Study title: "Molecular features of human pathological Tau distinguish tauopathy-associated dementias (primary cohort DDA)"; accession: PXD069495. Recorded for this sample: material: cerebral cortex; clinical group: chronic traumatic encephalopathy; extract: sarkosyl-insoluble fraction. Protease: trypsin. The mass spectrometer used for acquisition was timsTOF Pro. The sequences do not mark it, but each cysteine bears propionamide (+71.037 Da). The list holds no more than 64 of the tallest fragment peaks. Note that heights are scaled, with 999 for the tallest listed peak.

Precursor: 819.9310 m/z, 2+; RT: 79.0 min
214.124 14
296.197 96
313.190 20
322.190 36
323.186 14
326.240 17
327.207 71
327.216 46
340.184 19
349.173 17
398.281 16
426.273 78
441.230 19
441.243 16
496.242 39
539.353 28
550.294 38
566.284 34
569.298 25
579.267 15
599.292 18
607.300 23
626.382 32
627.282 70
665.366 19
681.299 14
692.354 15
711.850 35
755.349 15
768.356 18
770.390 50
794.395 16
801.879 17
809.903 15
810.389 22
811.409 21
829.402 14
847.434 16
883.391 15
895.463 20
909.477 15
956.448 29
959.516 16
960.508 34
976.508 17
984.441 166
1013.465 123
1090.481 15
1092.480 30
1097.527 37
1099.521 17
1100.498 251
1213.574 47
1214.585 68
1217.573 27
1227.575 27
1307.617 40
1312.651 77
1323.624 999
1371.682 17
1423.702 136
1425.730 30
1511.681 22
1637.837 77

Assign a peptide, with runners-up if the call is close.
NVLVLSGGEGYIDFR
P(correct): 99%
Competing matches: -

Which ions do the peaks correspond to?
- 1100.498: y10
- 1013.465: y9
- 426.273: b4
- 1312.651: y12
- 327.207: b3
- 1214.585: y11 M+1
- 770.390: y6
- 1213.574: y11
- 550.294: y4
- 322.190: y2
- 626.382: b6
- 1425.730: y13
- 956.448: y8
- 539.353: b5
- 607.300: y11++
- 811.409: precursor-NH3++
- 326.240: int LVL
- 909.477: b10-NH3

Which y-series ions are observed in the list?
y2, y4, y6, y8, y9, y10, y11, y12 and y13.

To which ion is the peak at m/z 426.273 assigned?
m/z 426.273 is b4: the first 4 residues (NVLV), charge 1+.

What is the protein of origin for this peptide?
C-Jun-amino-terminal kinase-interacting protein 3 (MAPK8IP3, Q9UPT6), residues 1281 to 1295.

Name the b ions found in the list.
b3, b4, b5 and b6.